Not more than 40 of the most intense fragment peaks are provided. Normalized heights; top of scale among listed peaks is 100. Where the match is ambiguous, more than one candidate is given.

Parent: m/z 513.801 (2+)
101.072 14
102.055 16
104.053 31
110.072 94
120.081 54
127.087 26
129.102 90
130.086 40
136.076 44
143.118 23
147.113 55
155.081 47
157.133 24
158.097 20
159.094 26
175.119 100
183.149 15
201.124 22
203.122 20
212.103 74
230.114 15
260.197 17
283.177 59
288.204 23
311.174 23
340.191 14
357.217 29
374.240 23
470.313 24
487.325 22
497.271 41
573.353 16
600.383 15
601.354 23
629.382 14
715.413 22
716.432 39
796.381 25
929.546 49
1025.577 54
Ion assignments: 147.113 is y1, 260.197 is y2, 374.240 is y3, 487.325 is y4, 716.432 is y7, 929.546 is y10, 155.081 is b2, 212.103 is b3, 311.174 is b4, 129.102 is y1-H2O, 130.086 is y1-NH3, 357.217 is y3-NH3, 127.087 is a2, 283.177 is a4, 230.114 is internal SAA
Sequence: PGGVSAALNLK
ID confidence: very strong, 99%
Elemental formula: C45H79N13O14
Intensity explained: 44%
Cleavages seen: 8 of 10
Source protein: Ribosomal RNA-processing protein 7 homolog A (Rrp7a, D4AE65)
Position in protein: 126-136
Organism: Rattus norvegicus
Precursor neutral mass: 1025.587 Da

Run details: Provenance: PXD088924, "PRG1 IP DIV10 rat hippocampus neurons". The sample was obtained from Rattus norvegicus. The sample: material: primary hippocampal neurons, immunoprecipitate; time: 10 days in vitro. Proteolysis was carried out with trypsin. The experiment used Q Exactive HF-X as its mass spectrometer. Fragments with a clear isotope pattern were recalculated as singly charged ions.